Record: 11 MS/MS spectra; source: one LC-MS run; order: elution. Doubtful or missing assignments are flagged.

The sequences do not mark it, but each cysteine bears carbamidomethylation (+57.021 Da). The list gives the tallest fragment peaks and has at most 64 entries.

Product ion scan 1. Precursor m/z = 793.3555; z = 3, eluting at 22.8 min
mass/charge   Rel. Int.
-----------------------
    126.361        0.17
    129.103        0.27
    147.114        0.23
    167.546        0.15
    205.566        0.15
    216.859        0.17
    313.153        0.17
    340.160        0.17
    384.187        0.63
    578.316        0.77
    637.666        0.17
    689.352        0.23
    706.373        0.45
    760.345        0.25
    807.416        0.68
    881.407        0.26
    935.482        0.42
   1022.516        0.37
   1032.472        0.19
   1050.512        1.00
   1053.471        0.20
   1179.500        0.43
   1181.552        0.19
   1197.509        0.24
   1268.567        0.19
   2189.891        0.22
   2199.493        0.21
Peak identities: 147.11 [y1 +K] | 578.32 [y6] | 706.37 [y7 +Q] | 807.42 [y8 +T] | 935.48 [y9 +Q] | 1050.51 [y10 +S(fo)] | 1181.55 [y11 +M] | 1268.57 [y12 +S] | 384.19 [b4] | 881.41 [b10] | 1053.47 [b12 +GD] | 1197.51 [b14 +GS] | 129.10 [y1-H2O] | 689.35 [y7-NH3] | 1179.50 [b14-H2O] | 313.15 [int PNT]
ID: APNTPASGANGDGSMS(fo)QTQSGSTVK
Chance of being right: 40%

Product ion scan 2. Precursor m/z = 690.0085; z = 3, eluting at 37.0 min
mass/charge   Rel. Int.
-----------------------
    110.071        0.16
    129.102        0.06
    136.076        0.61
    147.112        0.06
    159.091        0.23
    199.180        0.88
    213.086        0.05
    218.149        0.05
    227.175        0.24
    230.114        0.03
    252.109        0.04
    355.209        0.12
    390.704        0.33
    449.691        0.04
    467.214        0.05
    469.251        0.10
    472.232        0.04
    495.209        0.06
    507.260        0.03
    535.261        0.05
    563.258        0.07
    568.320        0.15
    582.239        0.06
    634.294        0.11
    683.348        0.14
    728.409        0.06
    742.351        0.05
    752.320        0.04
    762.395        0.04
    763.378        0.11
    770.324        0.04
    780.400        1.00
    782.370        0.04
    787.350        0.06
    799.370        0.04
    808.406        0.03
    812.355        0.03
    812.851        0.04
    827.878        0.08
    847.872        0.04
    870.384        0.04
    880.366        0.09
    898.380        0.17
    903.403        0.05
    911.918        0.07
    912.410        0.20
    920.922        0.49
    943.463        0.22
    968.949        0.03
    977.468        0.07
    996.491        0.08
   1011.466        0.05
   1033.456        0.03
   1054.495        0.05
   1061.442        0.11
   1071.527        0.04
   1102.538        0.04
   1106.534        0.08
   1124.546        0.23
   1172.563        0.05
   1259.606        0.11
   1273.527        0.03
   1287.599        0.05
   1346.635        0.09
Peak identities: 147.11 [y1 +K] | 495.21 [b4] | 582.24 [b5 +S] | 770.32 [b7 +ST] | 898.38 [b8 +Q] | 449.69 [b8^2] | 1061.44 [b9 +Y] | 1273.53 [b11 +PD] | 812.36 [b14^2 +VNH] | 847.87 [b15^2 +A] | 911.92 [b16^2 +K] | 129.10 [y1-H2O] | 752.32 [b7-H2O] | 880.37 [b8-H2O] | 903.40 [b16-NH3^2] | 467.21 [a4] | 870.38 [a8] | 563.26 [int PDVNH] | 634.29 [int PDVNHA] | 110.07 [imm(H)] | 136.08 [imm(Y)] | 159.09 [imm(W)] | 812.85 [b14^2 M+1]
ID: WGNHSSTQYPDVNHAKVK
Chance of being right: 80%

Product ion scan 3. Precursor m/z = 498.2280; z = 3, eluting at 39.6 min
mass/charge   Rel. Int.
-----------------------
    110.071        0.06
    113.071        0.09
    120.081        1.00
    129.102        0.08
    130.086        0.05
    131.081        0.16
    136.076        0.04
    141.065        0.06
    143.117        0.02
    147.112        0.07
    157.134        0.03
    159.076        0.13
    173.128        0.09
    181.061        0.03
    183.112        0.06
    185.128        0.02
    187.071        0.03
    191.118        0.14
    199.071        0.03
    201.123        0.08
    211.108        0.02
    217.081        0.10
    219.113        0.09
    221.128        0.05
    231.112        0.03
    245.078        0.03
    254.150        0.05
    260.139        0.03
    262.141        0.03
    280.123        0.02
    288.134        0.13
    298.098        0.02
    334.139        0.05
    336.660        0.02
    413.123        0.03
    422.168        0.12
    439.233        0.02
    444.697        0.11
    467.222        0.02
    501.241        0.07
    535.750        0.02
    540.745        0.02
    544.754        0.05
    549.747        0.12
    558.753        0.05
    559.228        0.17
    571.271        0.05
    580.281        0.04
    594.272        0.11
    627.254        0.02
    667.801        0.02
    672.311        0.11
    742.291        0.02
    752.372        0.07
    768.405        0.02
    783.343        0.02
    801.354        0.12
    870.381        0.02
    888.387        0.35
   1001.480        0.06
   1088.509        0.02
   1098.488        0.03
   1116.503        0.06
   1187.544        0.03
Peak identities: 147.11 [y1 +K] | 262.14 [y2 +D] | 422.17 [y3 +C] | 559.23 [y4 +H] | 672.31 [y5 +L] | 336.66 [y5^2] | 801.35 [y6 +E] | 888.39 [y7 +S] | 444.70 [y7^2] | 1001.48 [y8 +L] | 501.24 [y8^2] | 1116.50 [y9 +S(fo)] | 558.75 [y9^2] | 1187.54 [y10 +A] | 594.27 [y10^2] | 667.80 [y11^2 +F] | 159.08 [b2 +GT] | 129.10 [y1-H2O] | 130.09 [y1-NH3] | 783.34 [y6-H2O] | 870.38 [y7-H2O] | 1098.49 [y9-H2O] | 549.75 [y9-H2O^2] | 141.07 [b2-H2O] | 288.13 [b3-H2O] | 131.08 [a2] | 173.13 [int LS-CO] | 183.11 [int LS-H2O] | 187.07 [int AS(fo)] | 191.12 [int FA-CO] | 199.07 [int SE-H2O] | 201.12 [int LS] | 217.08 [int SE] | 219.11 [int FA] | 298.10 [int HC] | 334.14 [int FAS(fo)] | 413.12 [int HCD] | 467.22 [int SELH] | 110.07 [imm(H)] | 120.08 [imm(F)]
ID: GTFAS(fo)LSELHCDK
Chance of being right: 90%

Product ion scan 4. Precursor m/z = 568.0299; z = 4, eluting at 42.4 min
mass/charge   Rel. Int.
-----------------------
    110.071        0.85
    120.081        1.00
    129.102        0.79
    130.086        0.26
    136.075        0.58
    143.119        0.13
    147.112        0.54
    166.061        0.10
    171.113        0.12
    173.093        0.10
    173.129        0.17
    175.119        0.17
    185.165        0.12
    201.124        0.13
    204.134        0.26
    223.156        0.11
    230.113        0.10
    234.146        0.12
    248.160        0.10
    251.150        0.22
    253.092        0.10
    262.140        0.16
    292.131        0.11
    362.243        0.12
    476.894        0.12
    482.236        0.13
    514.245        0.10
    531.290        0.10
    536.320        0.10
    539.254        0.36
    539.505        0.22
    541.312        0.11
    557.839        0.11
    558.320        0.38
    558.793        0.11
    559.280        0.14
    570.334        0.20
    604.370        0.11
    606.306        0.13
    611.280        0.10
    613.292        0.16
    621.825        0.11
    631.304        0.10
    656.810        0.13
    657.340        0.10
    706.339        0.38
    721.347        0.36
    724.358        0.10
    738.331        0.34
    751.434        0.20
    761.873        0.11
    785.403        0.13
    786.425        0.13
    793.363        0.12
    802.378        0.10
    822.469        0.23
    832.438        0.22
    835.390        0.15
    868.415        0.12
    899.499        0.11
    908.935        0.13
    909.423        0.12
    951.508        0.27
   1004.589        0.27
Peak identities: 147.11 [y1 +K] | 362.24 [y3 +SK] | 604.37 [y5 +EI] | 751.43 [y6 +F] | 251.15 [y6^3] | 822.47 [y7 +A] | 951.51 [y8 +E] | 621.83 [y10^2 +YQ] | 657.34 [y11^2 +A] | 785.40 [y13^2 +QQ] | 230.11 [b2 +QT] | 631.30 [b6] | 129.10 [y1-H2O] | 130.09 [y1-NH3] | 531.29 [y9-H2O^2] | 868.42 [y15-NH3^2] | 613.29 [b6-H2O] | 120.08 [imm(F)] | 136.08 [imm(Y)]
ID: QTTVSNS(-h2o)QQAYQEAFEISKK
Chance of being right: 60%
Close rivals: QTT(-h2o)VSNSQQAYQEAFEISKK, 15%; QTTVS(-h2o)NSQQAYQEAFEISKK, 10%
Same sequence; the site is what is uncertain.

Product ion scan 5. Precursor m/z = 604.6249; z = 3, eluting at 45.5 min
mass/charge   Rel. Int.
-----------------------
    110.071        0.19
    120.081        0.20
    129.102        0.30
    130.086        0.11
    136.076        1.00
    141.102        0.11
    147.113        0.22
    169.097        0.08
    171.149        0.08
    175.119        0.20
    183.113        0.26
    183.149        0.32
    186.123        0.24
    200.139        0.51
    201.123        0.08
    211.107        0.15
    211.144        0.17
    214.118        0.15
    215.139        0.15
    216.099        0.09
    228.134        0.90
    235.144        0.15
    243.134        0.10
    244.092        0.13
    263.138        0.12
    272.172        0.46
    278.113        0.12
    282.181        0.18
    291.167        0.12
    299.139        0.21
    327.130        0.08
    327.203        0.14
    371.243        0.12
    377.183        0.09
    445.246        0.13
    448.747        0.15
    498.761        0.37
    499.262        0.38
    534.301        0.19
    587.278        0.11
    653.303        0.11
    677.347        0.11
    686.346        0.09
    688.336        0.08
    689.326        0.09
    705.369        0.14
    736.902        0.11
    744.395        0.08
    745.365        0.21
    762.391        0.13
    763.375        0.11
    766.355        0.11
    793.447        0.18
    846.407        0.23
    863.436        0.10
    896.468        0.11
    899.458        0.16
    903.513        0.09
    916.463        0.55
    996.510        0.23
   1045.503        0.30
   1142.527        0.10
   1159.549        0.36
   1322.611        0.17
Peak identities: 175.12 [y1 +R] | 272.17 [y2 +P] | 371.24 [y3 +V] | 186.12 [y3^2] | 534.30 [y4 +Y] | 705.37 [y6 +GN] | 762.39 [y7 +G] | 916.46 [y9 +AT(-h2o)] | 1045.50 [y10 +E] | 1159.55 [y11 +N] | 1322.61 [y12 +Y] | 228.13 [b2 +IN] | 327.20 [b3 +V] | 688.34 [y6-NH3] | 745.37 [y7-NH3] | 1142.53 [y11-NH3] | 653.30 [y12-NH3^2] | 211.11 [b2-NH3] | 200.14 [a2] | 214.12 [int NV] | 216.10 [int NE-CO] | 235.14 [int VY-CO] | 244.09 [int NE] | 263.14 [int VY] | 278.11 [int YN] | 377.18 [int NVY] | 136.08 [imm(Y)]
ID: INVYYNEAT(-h2o)GGNYVPR
Chance of being right: 30%
Close rivals: INVYYNE(-h2o)ATGGNYVPR, 25%
Same sequence; the site is what is uncertain.

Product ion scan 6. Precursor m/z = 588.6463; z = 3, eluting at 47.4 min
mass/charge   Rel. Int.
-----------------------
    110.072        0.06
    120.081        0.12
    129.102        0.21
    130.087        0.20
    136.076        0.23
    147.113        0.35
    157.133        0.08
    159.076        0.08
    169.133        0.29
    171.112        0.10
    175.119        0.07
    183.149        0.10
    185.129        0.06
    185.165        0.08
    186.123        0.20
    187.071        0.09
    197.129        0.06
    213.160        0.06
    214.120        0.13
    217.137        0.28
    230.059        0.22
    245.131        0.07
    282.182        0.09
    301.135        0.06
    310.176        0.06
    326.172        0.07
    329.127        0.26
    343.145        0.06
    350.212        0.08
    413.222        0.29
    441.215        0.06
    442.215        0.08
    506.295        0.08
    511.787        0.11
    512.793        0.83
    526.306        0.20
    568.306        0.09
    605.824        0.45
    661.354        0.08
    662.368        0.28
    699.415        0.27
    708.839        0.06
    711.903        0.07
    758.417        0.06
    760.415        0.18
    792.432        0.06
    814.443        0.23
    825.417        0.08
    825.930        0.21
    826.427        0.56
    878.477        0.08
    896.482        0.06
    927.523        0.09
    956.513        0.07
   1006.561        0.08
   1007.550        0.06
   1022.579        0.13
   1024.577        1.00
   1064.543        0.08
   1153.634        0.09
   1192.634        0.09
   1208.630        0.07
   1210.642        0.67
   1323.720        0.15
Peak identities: 147.11 [y1 +K] | 699.42 [y6] | 350.21 [y6^2] | 814.44 [y7 +D] | 927.52 [y8 +I] | 1024.58 [y9 +P] | 512.79 [y9^2] | 1153.63 [y10 +E] | 1210.64 [y11 +G] | 605.82 [y11^2] | 1323.72 [y12 +I] | 662.37 [y12^2] | 711.90 [y13^2 +V] | 760.42 [y14^2 +N(-nh3)] | 825.93 [y15^2 +M] | 245.13 [b2 +IM] | 441.22 [b4 +N(-nh3)V] | 129.10 [y1-H2O] | 130.09 [y1-NH3] | 1006.56 [y9-H2O] | 1007.55 [y9-NH3] | 568.31 [y10-H2O^2] | 1192.63 [y11-H2O] | 217.14 [a2] | 413.22 [a4] | 159.08 [int GE-CO] | 171.11 [int IG] | 185.17 [int VI-CO] | 187.07 [int GE] | 213.16 [int VI] | 310.18 [int N(-nh3)VI] | 326.17 [int PID]
ID: IMN(-nh3)VIGEPIDERGPIK
Chance of being right: 90%

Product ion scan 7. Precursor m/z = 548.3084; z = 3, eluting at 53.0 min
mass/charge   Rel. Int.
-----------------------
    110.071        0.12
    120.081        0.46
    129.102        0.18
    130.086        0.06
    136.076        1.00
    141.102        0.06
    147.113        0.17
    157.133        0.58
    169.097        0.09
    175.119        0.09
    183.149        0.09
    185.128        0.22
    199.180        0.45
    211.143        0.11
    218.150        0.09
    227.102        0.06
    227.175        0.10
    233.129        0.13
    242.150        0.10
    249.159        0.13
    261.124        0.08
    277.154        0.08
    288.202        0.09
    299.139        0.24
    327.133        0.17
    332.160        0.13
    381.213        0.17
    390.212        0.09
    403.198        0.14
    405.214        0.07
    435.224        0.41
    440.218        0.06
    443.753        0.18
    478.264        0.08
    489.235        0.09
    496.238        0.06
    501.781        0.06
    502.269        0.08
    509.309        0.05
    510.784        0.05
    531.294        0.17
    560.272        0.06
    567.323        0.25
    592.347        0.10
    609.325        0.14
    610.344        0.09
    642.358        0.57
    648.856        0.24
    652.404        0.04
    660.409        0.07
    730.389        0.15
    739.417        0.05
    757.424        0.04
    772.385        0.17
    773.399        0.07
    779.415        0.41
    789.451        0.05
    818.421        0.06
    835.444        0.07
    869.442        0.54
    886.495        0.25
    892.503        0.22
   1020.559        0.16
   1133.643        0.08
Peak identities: 147.11 [y1 +K] | 660.41 [y6] | 789.45 [y7 +E] | 886.50 [y8 +P] | 443.75 [y8^2] | 478.26 [y13^3] | 211.14 [b2 +PL] | 509.31 [b5 +VQA] | 610.34 [b6 +T] | 757.42 [b7 +F] | 129.10 [y1-H2O] | 130.09 [y1-NH3] | 592.35 [b6-H2O] | 739.42 [b7-H2O] | 183.15 [a2] | 120.08 [imm(F)]
ID: PLVQATFPENAVTKK
Chance of being right: 90%

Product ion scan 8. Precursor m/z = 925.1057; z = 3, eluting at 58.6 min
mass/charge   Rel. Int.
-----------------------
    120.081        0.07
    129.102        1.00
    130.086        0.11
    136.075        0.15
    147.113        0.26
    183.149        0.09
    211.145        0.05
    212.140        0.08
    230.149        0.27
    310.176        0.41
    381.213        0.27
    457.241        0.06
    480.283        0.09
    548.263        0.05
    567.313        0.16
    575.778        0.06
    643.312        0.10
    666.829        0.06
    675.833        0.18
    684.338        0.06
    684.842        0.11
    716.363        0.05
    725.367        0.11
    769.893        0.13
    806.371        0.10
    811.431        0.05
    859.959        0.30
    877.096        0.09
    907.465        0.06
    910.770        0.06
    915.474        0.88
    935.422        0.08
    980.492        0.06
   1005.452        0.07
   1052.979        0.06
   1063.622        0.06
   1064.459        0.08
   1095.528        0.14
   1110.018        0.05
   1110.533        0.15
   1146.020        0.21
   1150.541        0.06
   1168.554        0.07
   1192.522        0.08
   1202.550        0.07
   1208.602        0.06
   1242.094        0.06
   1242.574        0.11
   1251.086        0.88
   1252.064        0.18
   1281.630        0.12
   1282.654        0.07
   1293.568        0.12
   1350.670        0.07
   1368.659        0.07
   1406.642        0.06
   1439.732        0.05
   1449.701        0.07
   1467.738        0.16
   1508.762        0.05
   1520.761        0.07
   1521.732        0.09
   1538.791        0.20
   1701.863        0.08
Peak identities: 147.11 [y1 +K] | 310.18 [y2 +Y] | 457.24 [y3 +F] | 643.31 [y5 +GE] | 806.37 [y6 +Y] | 935.42 [y7 +E] | 1064.46 [y8 +E] | 1192.52 [y9 +Q] | 1293.57 [y10 +T] | 1406.64 [y11 +I] | 1052.98 [y17^2] | 1146.02 [y18^2 +W] | 1202.55 [y19^2 +I] | 1251.09 [y20^2 +P] | 877.10 [y21^3 +K] | 684.34 [b11^2] | 129.10 [y1-H2O] | 130.09 [y1-NH3] | 1242.09 [y20-H2O^2] | 1242.57 [y20-NH3^2] | 1350.67 [b11-NH3] | 675.83 [b11-NH3^2] | 1150.54 [b19-NH3^2] | 120.08 [imm(F)] | 136.08 [imm(Y)]
ID: (carb)-TKPIWTRNPDDITQEEYGEFYK
Chance of being right: 75%

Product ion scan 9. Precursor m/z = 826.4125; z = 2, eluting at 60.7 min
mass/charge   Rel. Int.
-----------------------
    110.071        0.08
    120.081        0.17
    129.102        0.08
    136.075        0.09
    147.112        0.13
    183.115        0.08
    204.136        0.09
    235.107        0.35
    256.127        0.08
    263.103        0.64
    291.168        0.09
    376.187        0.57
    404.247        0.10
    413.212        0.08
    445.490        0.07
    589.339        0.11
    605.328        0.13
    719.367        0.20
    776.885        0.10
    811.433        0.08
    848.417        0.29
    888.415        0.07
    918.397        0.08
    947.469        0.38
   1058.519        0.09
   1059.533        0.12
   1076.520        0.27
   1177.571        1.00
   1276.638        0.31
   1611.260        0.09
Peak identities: 147.11 [y1 +K] | 291.17 [y3 +GS] | 404.25 [y4 +L] | 605.33 [y7 +GGS] | 719.37 [y8 +N] | 848.42 [y9 +E] | 947.47 [y10 +V] | 1076.52 [y11 +E] | 1177.57 [y12 +T] | 1276.64 [y13 +V] | 263.10 [b2 +DF] | 376.19 [b3 +L] | 129.10 [y1-H2O] | 1058.52 [y11-H2O] | 235.11 [a2] | 120.08 [imm(F)]
ID: DFLVTEVENGGSLGSK
Chance of being right: 99%

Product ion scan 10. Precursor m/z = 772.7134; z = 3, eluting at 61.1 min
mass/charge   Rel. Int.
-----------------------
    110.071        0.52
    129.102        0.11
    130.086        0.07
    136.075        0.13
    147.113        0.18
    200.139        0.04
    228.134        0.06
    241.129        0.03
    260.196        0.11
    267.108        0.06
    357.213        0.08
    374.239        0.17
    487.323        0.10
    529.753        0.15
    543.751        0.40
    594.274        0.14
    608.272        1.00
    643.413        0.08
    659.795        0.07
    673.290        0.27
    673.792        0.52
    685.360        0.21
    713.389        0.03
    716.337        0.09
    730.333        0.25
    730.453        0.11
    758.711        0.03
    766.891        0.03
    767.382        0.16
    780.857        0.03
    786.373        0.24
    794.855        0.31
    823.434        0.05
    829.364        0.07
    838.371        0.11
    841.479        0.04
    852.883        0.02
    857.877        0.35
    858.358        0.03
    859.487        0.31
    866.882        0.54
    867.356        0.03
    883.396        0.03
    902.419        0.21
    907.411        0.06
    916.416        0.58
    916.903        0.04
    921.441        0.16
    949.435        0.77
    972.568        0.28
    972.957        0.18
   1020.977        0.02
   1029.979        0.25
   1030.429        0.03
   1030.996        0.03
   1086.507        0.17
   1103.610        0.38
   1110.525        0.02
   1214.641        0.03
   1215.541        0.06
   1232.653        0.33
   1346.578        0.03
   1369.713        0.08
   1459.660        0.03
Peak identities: 147.11 [y1 +K] | 260.20 [y2 +L] | 374.24 [y3 +N] | 487.32 [y4 +I] | 643.41 [y6 +GV] | 859.49 [y8 +ES] | 972.57 [y9 +I] | 673.29 [b6] | 786.37 [b7 +L] | 949.44 [b8 +Y] | 543.75 [b9^2 +H] | 129.10 [y1-H2O] | 130.09 [y1-NH3] | 357.21 [y3-NH3] | 841.48 [y8-H2O] | 1020.98 [y18-H2O^2] | 241.13 [b2-NH3] | 921.44 [a8] | 110.07 [imm(H)] | 136.08 [imm(Y)]
ID: TREGNDLYHE(-h2o)M(ox)IESGVINLK
Chance of being right: 35%
Close rivals: TREGNDLYHEM(ox)IE(-h2o)SGVINLK, 30%
Same sequence; the site is what is uncertain.

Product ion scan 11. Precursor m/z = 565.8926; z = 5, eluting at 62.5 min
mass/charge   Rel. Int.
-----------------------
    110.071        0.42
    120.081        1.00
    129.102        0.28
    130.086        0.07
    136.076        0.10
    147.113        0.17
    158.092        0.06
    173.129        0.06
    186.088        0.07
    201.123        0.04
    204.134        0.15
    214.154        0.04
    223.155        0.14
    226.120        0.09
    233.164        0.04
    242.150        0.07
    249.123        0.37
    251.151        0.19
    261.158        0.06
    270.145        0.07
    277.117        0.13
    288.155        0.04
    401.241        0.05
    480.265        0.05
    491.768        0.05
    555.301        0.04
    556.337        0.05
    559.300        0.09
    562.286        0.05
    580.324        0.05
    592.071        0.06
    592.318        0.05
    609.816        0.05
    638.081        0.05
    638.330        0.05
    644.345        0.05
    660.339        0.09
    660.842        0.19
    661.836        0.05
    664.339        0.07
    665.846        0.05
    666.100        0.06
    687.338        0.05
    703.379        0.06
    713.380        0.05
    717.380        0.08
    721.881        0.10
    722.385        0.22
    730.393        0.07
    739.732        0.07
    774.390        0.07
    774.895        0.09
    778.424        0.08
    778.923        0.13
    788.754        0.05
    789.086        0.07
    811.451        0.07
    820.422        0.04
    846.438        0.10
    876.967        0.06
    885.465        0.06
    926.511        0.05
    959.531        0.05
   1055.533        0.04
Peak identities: 147.11 [y1 +K] | 204.13 [y2 +G] | 562.29 [y5 +RSD] | 846.44 [y8 +GNI] | 959.53 [y9 +L] | 480.27 [y9^2] | 580.32 [y11^2 +SL] | 644.35 [y12^2 +Q] | 820.42 [y15^2 +SQH] | 876.97 [y16^2 +I] | 926.51 [y17^2 +V] | 739.73 [y20^3 +LS(fo)H] | 788.75 [y21^3 +F] | 277.12 [b2 +FE] | 129.10 [y1-H2O] | 130.09 [y1-NH3] | 249.12 [a2] | 158.09 [int NA-CO] | 173.13 [int IS-CO] | 186.09 [int NA] | 201.12 [int IS] | 233.16 [int FL-CO] | 261.16 [int FL] | 110.07 [imm(H)] | 120.08 [imm(F)] | 789.09 [y21^3 M+1]
ID: FENAFLS(fo)HVISQHQSLLGNIRSDGK
Chance of being right: 80%

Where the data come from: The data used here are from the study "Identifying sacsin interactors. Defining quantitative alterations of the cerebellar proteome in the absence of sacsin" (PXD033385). The study covers Homo sapiens and Mus musculus. Proteins were subjected to digestion with trypsin. How were the ions fragmented? By HCD.